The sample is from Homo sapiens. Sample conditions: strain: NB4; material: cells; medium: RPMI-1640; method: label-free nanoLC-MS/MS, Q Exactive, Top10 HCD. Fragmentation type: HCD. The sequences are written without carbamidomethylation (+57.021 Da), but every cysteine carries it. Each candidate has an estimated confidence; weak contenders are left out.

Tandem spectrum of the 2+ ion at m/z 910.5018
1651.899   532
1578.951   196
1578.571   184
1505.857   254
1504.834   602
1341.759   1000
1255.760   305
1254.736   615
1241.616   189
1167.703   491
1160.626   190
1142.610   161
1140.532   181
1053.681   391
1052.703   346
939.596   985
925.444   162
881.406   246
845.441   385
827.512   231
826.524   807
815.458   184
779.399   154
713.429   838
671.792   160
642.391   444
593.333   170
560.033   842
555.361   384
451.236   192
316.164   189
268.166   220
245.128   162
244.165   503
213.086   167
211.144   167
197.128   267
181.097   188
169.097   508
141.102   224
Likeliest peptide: APFYSSDILIASPLGLR [firm]
Backbone bonds with an ion: 9 of 16
Annotated peaks: y13 1341.759, y9 939.596, y7 713.429, y12 1254.736, y14 1504.834, y15 1651.899, b2 169.097, y11 1167.703, y6 642.391, y5 555.361, b8 881.406, a2 141.102, internal PLG 268.166, b3 316.164, internal PL 211.144, internal PF 245.128